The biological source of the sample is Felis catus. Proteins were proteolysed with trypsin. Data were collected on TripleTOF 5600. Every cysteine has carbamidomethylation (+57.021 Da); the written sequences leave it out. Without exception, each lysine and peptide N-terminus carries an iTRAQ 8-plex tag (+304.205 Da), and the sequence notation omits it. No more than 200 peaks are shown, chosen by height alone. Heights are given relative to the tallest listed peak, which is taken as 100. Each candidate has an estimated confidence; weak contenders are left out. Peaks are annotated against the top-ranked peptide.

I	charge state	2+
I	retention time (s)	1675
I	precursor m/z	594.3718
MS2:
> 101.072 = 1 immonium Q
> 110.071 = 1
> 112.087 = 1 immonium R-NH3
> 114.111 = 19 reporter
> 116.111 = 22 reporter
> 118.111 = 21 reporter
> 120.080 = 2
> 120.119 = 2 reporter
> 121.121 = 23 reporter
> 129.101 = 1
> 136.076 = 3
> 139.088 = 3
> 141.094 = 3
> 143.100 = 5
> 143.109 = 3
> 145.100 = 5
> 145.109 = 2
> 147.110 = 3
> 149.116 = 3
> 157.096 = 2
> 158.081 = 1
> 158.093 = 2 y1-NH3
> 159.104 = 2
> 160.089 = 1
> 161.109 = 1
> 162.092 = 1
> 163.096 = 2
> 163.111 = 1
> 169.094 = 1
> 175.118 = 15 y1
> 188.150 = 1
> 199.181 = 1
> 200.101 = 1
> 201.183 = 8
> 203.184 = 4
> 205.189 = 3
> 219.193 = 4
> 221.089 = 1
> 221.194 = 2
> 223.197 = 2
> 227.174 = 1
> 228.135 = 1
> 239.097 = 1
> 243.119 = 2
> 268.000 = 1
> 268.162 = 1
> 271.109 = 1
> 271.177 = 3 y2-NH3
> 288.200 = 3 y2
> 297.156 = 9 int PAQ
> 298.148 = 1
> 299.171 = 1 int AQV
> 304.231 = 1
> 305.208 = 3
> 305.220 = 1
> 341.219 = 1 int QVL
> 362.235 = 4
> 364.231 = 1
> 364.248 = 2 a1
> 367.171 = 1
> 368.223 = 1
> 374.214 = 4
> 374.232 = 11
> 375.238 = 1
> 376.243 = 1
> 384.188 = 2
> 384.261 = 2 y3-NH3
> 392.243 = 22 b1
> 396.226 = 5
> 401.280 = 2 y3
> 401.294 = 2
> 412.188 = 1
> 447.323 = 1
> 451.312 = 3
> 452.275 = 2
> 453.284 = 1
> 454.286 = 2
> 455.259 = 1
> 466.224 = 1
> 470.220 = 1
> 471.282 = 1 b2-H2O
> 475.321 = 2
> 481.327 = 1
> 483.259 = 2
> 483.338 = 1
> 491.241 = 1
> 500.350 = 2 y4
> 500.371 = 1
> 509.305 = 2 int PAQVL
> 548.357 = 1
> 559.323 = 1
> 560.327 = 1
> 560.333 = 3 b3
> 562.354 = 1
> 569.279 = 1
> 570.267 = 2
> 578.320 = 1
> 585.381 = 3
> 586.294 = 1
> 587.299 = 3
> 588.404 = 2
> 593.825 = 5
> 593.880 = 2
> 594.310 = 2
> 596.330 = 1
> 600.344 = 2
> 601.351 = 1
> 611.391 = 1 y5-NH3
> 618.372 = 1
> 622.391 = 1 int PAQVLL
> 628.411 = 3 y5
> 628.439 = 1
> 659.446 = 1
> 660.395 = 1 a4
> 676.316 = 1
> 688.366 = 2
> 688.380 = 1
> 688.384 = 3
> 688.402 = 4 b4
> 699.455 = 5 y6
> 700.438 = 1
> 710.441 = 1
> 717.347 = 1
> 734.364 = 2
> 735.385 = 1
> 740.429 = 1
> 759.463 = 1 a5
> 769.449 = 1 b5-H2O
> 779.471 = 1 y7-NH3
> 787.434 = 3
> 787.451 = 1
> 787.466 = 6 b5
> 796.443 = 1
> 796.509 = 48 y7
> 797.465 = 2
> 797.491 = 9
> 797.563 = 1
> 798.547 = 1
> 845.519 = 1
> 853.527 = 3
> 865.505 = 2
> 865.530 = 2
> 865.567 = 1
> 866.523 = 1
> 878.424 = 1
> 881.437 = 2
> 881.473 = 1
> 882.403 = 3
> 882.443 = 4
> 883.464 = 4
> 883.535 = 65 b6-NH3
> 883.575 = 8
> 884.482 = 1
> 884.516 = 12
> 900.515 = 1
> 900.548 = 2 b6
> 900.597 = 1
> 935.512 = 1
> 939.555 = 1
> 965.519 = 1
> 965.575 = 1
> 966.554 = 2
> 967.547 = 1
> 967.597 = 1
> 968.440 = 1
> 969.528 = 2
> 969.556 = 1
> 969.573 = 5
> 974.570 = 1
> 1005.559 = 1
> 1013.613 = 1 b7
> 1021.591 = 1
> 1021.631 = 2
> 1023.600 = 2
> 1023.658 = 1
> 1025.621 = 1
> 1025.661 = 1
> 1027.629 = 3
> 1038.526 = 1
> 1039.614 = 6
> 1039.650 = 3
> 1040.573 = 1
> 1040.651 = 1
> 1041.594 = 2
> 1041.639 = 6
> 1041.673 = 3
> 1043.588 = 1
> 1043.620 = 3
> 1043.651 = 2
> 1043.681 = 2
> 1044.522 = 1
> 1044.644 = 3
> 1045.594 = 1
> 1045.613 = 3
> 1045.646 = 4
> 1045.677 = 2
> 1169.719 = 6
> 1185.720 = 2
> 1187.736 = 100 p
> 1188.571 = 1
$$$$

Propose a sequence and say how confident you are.
SPAQVLLR
Reliability: 99%

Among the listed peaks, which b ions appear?
b1, b3, b4, b5, b6 and b7.

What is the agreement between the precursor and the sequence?
Referenced to the computed m/z of 594.3743, the error is -4.2 ppm.

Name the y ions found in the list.
y1, y2, y3, y4, y5, y6 and y7.